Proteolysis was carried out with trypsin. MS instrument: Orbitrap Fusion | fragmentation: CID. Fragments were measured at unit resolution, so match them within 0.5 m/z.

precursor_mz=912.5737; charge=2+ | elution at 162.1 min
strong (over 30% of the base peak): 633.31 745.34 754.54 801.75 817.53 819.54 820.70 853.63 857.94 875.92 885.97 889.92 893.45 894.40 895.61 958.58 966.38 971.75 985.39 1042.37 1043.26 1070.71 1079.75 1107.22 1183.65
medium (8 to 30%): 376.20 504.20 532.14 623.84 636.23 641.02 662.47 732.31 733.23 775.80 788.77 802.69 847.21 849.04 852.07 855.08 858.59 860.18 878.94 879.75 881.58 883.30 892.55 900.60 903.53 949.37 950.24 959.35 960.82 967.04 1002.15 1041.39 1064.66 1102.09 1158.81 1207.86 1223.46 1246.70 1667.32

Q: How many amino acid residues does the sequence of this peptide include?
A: 11 residues in total.

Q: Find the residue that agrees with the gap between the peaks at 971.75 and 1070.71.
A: The match is valine (V): gap 98.96, residue mass 99.07.

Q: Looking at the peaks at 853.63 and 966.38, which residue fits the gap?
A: They sit 112.75 apart, and that matches leucine or isoleucine (L/I) (residue mass 113.08).

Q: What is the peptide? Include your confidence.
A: [TMT6plex]-TFYLVLLQLQK[TMT6plex] (prob. 0.99)

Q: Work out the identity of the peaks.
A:
* 853.63 = b(5)
* 971.75 = y(6)
* 1070.71 = y(7)
* 754.54 = b(4)
* 1183.65 = y(8)
* 745.34 = y(4)
* 966.38 = b(6)
* 1079.75 = b(7)
* 376.20 = y(1)
* 903.53 = precursor-H2O²⁺
* 858.59 = y(5)
* 1207.86 = b(8)
* 504.20 = y(2)